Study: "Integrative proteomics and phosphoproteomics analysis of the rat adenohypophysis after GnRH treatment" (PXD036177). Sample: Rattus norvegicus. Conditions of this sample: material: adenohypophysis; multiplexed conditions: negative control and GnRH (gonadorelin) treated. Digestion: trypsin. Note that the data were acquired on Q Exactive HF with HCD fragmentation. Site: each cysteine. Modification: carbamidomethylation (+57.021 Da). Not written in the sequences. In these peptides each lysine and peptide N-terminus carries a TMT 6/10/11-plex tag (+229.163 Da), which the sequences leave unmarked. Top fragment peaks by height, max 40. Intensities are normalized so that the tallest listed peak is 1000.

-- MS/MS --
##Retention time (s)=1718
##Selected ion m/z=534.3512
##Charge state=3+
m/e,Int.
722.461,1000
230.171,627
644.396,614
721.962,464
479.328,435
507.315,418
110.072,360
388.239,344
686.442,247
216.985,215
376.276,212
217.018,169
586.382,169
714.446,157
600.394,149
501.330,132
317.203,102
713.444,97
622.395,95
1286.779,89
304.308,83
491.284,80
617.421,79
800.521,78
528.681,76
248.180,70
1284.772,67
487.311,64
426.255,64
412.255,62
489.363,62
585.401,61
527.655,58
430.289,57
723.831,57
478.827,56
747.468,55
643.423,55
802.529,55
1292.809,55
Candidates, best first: {"SLGLKPGNK": "99%"}
PTMs: only the fixed ones
Formula: C64[13C]12H132N15[15N]3O18
Theoretical neutral mass: 1600.0281 Da
Error: +2.3 ppm
Source protein: Eukaryotic translation elongation factor 1 epsilon 1 (Eef1e1, A0A8I6A4G8)
Position in protein: 13-21
Protein's organism: Rattus norvegicus
Order not shown by the fragments: P6-N8
Ions assigned: 230.171 intact tag; 317.203 b1; 376.276 y1; 430.289 b2; 479.328 b5++; 487.311 b3; 501.330 y5++; 528.681 precursor-NH3+++; 586.382 y7++; 600.394 b4; 644.396 y4